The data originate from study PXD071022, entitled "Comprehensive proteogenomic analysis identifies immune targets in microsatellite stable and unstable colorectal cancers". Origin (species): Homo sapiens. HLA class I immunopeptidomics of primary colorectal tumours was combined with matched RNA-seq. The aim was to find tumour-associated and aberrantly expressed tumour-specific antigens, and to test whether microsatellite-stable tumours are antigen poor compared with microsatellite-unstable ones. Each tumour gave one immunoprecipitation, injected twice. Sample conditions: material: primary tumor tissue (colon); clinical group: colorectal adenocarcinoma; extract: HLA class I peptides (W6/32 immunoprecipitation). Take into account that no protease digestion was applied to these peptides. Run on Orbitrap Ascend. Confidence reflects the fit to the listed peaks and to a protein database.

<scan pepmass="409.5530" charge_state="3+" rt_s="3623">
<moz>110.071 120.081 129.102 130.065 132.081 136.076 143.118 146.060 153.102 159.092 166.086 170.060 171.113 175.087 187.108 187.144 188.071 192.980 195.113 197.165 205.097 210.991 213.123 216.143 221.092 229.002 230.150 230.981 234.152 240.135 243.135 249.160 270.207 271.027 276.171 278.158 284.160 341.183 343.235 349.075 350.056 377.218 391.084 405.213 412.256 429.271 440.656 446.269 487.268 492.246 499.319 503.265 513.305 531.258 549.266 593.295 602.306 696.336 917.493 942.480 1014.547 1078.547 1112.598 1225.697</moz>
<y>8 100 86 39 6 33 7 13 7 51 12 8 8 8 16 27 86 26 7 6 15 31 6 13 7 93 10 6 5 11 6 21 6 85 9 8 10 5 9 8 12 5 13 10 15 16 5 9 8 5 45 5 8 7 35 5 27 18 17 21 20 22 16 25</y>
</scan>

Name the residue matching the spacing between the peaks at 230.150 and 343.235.
The spacing of 113.085 matches leucine or isoleucine (L/I), whose residue mass is 113.084.

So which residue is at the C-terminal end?
W, that is, tryptophan.

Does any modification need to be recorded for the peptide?
No, there is none to report.

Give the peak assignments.
120.081 = immonium F; 159.092 = immonium W; 205.097 = y1; 213.123 = b2-NH3; 230.150 = b2; 343.235 = b3; 377.218 = int TFK; 405.213 = int FKE; 412.256 = b4-H2O; 492.246 = int FKES; 503.265 = b9-NH3++; 513.305 = b5-H2O; 531.258 = y4-H2O; 549.266 = y4; 696.336 = y5

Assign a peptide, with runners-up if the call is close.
{"KTLSTFKESW": "almost certain"}